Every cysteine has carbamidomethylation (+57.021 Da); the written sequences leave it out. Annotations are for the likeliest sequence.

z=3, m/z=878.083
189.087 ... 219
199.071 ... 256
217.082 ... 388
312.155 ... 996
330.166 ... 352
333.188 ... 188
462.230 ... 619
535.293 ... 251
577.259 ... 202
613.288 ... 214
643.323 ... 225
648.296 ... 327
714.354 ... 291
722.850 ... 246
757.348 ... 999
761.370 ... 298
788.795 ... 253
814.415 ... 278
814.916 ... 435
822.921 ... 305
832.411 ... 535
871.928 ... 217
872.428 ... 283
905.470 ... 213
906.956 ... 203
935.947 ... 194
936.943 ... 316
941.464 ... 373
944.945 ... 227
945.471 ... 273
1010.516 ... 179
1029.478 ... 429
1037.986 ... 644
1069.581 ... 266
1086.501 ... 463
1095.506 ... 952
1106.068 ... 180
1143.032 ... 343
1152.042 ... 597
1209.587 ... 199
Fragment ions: 333.19 y3 +ASR, 462.23 y4 +E, 577.26 y5 +D, 648.30 y6 +A, 832.41 y8 +AL, 814.92 y15 2+, 872.43 y16 2+ +D, 936.94 y17 2+ +E, 1037.99 y18 2+ +W[Oxidation], 1095.51 y19 2+ +D, 1152.04 y20 2+ +L, 217.08 b2 +DT, 330.17 b3 +I, 1029.48 y18-NH3 2+, 1086.50 y19-H2O 2+, 1143.03 y20-H2O 2+, 199.07 b2-H2O, 312.16 b3-H2O, 189.09 a2
Ranking:
1. DTILDW[Oxidation]EDSLPDRDLALADEASR 70%
Neutral mass: 2631.227 Da

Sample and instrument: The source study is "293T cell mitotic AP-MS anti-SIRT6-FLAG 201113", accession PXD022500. Organism(s): Homo sapiens. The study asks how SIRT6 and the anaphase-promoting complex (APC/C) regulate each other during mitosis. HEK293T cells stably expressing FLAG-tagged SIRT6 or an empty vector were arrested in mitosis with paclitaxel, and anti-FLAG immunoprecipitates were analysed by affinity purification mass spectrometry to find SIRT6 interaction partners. Conditions of this sample: strain: HEK293T; material: cells; treatment: paclitaxel (mitotic arrest); time: mitosis; medium: DMEM with 10% fetal bovine serum; extract: anti-FLAG immunoprecipitation, in-gel digest. Cleavage enzyme: trypsin. The peptide ions were fragmented by HCD; the mass spectrometer was Q Exactive HF.